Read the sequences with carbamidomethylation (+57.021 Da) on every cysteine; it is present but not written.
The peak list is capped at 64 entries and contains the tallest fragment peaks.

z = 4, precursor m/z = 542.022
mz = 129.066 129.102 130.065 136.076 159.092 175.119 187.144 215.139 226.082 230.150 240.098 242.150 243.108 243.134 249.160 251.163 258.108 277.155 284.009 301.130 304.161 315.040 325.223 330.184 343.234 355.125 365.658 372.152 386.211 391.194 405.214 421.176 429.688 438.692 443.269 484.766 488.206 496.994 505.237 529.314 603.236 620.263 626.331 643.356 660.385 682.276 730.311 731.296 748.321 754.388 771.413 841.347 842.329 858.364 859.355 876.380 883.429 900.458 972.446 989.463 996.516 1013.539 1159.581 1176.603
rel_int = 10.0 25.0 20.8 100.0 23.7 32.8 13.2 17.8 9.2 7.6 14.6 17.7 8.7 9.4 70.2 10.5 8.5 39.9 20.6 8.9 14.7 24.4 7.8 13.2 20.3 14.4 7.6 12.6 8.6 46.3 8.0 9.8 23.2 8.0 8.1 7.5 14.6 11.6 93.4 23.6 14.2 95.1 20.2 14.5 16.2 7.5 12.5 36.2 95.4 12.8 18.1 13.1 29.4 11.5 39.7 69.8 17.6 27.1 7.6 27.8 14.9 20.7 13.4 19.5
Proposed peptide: KTLWNQELYIQQDNSER
Assignment confidence: confident
Competing matches: none close
PTMs: none
Elemental formula: C94H145N27O32
Theoretical neutral mass: 2164.0549 Da
Intensity explained: 83%
Protein: G-patch domain and KOW motifs-containing protein (GPKOW, Q92917)
Residues: 315-331
Taxon: Homo sapiens
Measured neutral mass: 2164.059 Da
Order taken from the database: K1-T2
Assignments: [(175.119, "y1"), (304.161, "y2"), (391.194, "y3"), (505.237, "y4"), (620.263, "y5"), (748.321, "y6"), (876.380, "y7"), (438.692, "y7^2"), (989.463, "y8"), (230.150, "b2"), (343.234, "b3"), (529.314, "b4"), (643.356, "b5"), (771.413, "b6"), (386.211, "b6^2"), (900.458, "b7"), (1013.539, "b8"), (1176.603, "b9"), (488.206, "y4-NH3"), (603.236, "y5-NH3"), (730.311, "y6-H2O"), (731.296, "y6-NH3"), (365.658, "y6-H2O^2"), (858.364, "y7-H2O"), (859.355, "y7-NH3"), (429.688, "y7-H2O^2"), (972.446, "y8-NH3"), (325.223, "b3-H2O"), (626.331, "b5-NH3"), (754.388, "b6-NH3"), (883.429, "b7-NH3"), (996.516, "b8-NH3"), (1159.581, "b9-NH3"), (187.144, "internal TL-CO"), (215.139, "internal TL"), (240.098, "internal QE-H2O"), (242.150, "internal IQ"), (243.108, "internal NQ"), (243.134, "internal EL"), (249.160, "internal LY-CO"), (258.108, "internal QE"), (277.155, "internal LY"), (301.130, "internal WN"), (372.152, "internal NQE"), (405.214, "internal YIQ"), (136.076, "imm Y"), (159.092, "imm W")]

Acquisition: The sample was taken from Homo sapiens. Digestion enzyme: trypsin. Peptide fragmentation: HCD.